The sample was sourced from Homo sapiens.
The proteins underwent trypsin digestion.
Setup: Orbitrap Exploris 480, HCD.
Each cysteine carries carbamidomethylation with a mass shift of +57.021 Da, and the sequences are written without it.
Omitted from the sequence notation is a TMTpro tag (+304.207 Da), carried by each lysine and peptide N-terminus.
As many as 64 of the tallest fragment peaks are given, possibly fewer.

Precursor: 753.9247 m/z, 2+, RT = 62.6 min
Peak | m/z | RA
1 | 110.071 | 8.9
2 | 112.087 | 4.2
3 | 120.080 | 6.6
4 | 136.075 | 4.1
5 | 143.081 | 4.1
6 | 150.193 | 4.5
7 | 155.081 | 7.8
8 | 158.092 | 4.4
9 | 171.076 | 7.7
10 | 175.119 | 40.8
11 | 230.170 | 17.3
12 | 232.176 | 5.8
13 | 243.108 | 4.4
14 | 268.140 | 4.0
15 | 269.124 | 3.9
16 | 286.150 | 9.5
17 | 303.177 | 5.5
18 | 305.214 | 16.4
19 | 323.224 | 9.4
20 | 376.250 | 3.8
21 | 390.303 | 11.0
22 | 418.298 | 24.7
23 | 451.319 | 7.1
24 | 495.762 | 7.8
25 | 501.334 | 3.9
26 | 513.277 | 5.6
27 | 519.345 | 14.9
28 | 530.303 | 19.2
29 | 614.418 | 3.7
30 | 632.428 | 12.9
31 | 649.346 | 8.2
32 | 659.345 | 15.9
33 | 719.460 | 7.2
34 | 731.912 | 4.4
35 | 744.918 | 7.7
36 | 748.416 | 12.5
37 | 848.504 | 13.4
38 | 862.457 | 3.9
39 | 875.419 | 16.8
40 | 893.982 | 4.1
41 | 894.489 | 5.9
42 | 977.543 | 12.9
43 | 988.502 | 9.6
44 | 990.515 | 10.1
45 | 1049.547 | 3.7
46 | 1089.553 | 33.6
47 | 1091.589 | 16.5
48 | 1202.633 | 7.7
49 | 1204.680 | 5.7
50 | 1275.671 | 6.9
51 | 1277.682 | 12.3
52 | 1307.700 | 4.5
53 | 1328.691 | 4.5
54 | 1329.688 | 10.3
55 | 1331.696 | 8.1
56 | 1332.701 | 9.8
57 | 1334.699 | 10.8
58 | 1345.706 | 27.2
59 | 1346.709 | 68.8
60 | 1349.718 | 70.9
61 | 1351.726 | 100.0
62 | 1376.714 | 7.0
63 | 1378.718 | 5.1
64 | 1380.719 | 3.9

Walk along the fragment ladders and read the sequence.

Precursor m/z 753.9247 at 2+ works out to 1505.835 Da neutral mass.

y series (read from the C-terminus; start 19.018, water plus a proton):
y1 175.119: +156.101 = R
y2 303.177: +128.058 = Q
y4 530.303: +227.126 = a gap, perhaps A + R, or L/I + N, or Q + V
y5 659.345: +129.042 = maybe E
y7 875.419: +216.074 = a gap, perhaps D + T, or E + S
y8 988.502: +113.083 = L/I
y9 1089.553: +101.051 = T
Step from the final y ion to the whole peptide (MH+): 417.29 = L/I with the terminal +304.21

For the b series, read from the N-terminus and start from a proton (1.007):
b1 418.298: +417.291 = L/I with the terminal +304.21
b2 519.345: +101.047 = T
b3 632.428: +113.083 = L/I
b4 719.460: +87.032 = S
b5 848.504: +129.044 = E
b6 977.543: +129.039 = maybe E
b7 1091.589: +114.046 = N
b8 1204.680: +113.091 = L/I
From the final b ion to the whole peptide (MH+ minus water): 284.15 = a gap, perhaps Q + R

What the steps support is LTLSE<gap 129.039>NLQR; they leave the rest open. L stands for leucine or isoleucine, which have the same mass.

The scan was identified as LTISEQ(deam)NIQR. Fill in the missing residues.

The gap of 129.039 is Q(deam), calculated 129.043.
Total: 1505.837 Da calculated, 1505.835 Da from the precursor.

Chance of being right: 0.99
Assigned peaks: 112.087 (immonium R-NH3); 158.092 (y1-NH3); 175.119 (y1); 286.150 (y2-NH3); 303.177 (y2); 305.214 (intact tag); 390.303 (a1); 418.298 (b1); 501.334 (b2-H2O); 513.277 (y4-NH3); 519.345 (b2); 530.303 (y4); 614.418 (b3-H2O); 632.428 (b3); 659.345 (y5); 719.460 (b4); 744.918 (prec-H2O^2+); 848.504 (b5); 875.419 (y7); 977.543 (b6); 988.502 (y8); 1089.553 (y9); 1091.589 (b7); 1204.680 (b8)